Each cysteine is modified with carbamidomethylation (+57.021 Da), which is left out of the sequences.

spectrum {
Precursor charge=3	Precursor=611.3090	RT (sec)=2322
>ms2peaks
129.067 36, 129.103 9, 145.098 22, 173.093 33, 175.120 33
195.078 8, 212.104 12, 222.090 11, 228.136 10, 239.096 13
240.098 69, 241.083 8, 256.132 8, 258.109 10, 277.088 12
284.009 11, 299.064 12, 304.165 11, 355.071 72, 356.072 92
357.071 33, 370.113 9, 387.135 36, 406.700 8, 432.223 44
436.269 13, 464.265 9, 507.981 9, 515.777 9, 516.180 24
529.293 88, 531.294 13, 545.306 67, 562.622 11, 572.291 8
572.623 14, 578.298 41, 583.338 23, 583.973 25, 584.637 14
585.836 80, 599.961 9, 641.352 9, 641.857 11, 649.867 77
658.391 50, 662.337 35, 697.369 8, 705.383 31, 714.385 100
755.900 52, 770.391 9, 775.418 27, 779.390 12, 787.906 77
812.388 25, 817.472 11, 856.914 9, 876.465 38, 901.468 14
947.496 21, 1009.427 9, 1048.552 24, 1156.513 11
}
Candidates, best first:
1. EQM[Oxidation]EQLRNELLQER: 99%
Modifications: oxidation on M3
Molecular formula: C74H126N24O28S
Calculated monoisotopic mass: 1830.8894 Da
Explained intensity: 48%
Bond coverage: 10 of 13
Source protein: Cingulin-like protein 1 (CGNL1, Q0VF96)
Protein's organism: Homo sapiens
Precursor neutral mass: 1830.905 Da
Order not fixed by the main ion series: E1-Q2, R7-E9
Peak assignments:
  175.120 y1
  240.098 b2-H2O
  241.083 b2-NH3
  258.109 b2
  277.088 internal M[Oxidation]E
  304.165 y2
  387.135 b3-H2O
  432.223 y3
  516.180 b4-H2O
  529.293 y8^2+
  545.306 y4
  585.836 y9^2+
  649.867 y10^2+
  658.391 y5
  705.383 y11-H2O^2+
  714.385 y11^2+
  779.390 y12-NH3^2+
  787.906 y12^2+
  1156.513 b9-H2O

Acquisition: Source species: Homo sapiens. The sample was digested using trypsin. The spectra were recorded with HCD fragmentation.